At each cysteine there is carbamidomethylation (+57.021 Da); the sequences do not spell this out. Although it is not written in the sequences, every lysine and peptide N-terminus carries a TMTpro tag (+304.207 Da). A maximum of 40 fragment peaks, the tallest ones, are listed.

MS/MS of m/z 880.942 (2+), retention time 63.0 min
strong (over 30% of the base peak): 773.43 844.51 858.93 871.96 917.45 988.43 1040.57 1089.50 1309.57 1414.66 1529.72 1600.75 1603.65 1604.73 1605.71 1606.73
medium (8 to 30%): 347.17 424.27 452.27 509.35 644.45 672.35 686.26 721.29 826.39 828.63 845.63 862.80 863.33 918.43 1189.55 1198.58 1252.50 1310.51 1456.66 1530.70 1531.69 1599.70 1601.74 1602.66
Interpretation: FGYTAPVGTTDDGR
Estimated confidence: firm
Competing matches: n/a
Modifications: only the fixed ones | Elemental formula: C71[13C]7H118N18[15N]2O26 | Calculated monoisotopic mass: 1759.8702 Da | Explained intensity: 63% | Protein match: Putative terminal protein (KY5_0003, A0A291Q087) | Location: 105-118 | Taxon: Streptomyces formicae | Observed mass: 1759.869 Da | Stretches of unproven order: P6-V7, G8-T9, T10-D11, G13-R14
Fragment matches: 347.17 y3, 424.27 a1, 452.27 b1, 509.35 b2, 644.45 a3, 672.35 b3, 721.29 y7, 773.43 b4, 826.39 b5-H2O, 844.51 b5, 845.63 b5 isotope, 871.96 prec-H2O++, 917.45 y9, 918.43 y9 isotope, 988.43 y10, 1040.57 b7, 1089.50 y11, 1198.58 b9, 1252.50 y12, 1309.57 y13, 1310.51 y13 isotope, 1414.66 b11, 1529.72 b12, 1530.70 b12 isotope

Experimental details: The specimen is from Streptomyces formicae. Conditions of this sample: material: whole-cell biomass; medium: SFM agar; time: 5 days growth. The digest was prepared with trypsin. Instrument: Orbitrap Eclipse, CID. Fragment tolerance: 0.5 m/z.